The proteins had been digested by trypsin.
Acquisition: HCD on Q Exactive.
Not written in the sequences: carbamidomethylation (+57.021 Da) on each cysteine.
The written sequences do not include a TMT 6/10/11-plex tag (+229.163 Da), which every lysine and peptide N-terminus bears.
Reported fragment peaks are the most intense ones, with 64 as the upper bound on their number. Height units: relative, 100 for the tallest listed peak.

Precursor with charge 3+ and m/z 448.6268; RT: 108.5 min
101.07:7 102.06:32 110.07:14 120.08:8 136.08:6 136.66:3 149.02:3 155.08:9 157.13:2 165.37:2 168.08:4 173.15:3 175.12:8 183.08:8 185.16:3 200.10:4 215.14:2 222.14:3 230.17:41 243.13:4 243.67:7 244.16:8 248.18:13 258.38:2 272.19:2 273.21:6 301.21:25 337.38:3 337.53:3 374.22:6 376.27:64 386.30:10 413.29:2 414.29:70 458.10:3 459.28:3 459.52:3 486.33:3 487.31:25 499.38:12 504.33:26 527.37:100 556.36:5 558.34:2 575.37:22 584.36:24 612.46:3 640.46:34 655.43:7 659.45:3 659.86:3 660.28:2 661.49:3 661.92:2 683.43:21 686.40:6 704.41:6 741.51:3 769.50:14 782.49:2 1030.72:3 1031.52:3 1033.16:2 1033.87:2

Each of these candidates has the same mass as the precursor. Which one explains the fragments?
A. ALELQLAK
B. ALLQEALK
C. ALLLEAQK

C, that is, ALLLEAQK.

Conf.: 99%
Fragment matches: 101.07 imm(Q), 102.06 imm(E), 200.10 AQ internal, 215.14 LE-CO internal, 230.17 intact tag, 243.13 LE internal, 244.16 y2-NH3^2, 273.21 a1, 301.21 b1, 376.27 y1, 386.30 a2, 414.29 b2, 486.33 y2-H2O, 487.31 y2-NH3, 499.38 a3, 504.33 y2, 527.37 b3, 558.34 y3-NH3, 575.37 y3, 612.46 a4, 640.46 b4, 686.40 y4-H2O, 704.41 y4, 741.51 a5, 769.50 b5